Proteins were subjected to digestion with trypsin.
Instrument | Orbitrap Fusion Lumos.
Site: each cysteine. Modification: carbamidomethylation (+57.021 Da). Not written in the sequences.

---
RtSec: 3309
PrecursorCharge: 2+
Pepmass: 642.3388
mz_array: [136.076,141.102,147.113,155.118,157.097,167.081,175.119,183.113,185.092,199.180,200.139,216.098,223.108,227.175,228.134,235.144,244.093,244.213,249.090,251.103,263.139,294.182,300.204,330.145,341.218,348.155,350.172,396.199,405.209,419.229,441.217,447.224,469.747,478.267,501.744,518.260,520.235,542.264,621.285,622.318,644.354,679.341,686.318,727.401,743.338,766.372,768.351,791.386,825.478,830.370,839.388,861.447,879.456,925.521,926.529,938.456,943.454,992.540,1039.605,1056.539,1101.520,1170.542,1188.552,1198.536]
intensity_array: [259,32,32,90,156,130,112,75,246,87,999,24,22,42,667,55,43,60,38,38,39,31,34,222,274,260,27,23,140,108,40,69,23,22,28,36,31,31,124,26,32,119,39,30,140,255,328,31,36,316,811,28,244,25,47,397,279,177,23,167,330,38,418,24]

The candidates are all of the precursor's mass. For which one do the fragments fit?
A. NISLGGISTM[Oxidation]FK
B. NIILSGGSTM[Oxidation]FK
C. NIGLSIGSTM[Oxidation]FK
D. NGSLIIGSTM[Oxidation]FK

Answer: B
Matched b and y ion counts: 6 for A, 11 for B, 7 for C and 5 for D.

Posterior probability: 0.99
Fragment matches: 147.11: y1; 294.18: y2; 441.22: y3; 542.26: y4; 686.32: y6; 743.34: y7; 830.37: y8; 943.45: y9; 1056.54: y10; 228.13: b2; 341.22: b3; 478.27: y4-CH4SO; 622.32: y6-CH4SO; 679.34: y7-CH4SO; 766.37: y8-CH4SO; 879.46: y9-CH4SO; 992.54: y10-CH4SO; 200.14: a2